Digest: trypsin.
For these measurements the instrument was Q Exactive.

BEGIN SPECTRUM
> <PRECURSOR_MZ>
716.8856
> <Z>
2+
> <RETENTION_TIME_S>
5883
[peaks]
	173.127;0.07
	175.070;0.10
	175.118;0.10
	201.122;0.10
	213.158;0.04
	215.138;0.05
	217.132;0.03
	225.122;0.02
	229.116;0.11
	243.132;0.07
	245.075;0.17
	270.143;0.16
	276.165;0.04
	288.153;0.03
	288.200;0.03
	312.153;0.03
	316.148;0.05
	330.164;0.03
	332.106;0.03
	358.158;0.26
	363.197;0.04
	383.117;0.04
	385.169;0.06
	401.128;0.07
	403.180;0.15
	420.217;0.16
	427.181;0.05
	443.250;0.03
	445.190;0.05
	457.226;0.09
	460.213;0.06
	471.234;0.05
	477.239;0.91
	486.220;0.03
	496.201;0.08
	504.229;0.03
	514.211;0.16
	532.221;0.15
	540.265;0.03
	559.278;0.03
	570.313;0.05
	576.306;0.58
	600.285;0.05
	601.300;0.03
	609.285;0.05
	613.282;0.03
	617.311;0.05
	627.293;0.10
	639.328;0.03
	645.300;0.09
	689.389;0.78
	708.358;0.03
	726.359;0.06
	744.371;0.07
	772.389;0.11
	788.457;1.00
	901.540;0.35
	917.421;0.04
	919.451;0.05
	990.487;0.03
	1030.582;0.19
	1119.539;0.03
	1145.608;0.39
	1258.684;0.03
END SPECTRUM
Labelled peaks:
175.118 y(1) +R
276.165 y(2) +T
363.197 y(3) +S
420.217 y(4) +G
477.239 y(5) +G
576.306 y(6) +V
689.389 y(7) +L
788.457 y(8) +V
460.213 y(5)-NH3
559.278 y(6)-NH3
213.158 int VL
Possible peptides:
- SQVNDVVLVGGSTR picked at isotope +2 [80%]
- SQ(+0.98)VNDVVLVGGSTR picked at isotope +1 [15%]
Deamidation and a 13C precursor both add about 1 Da.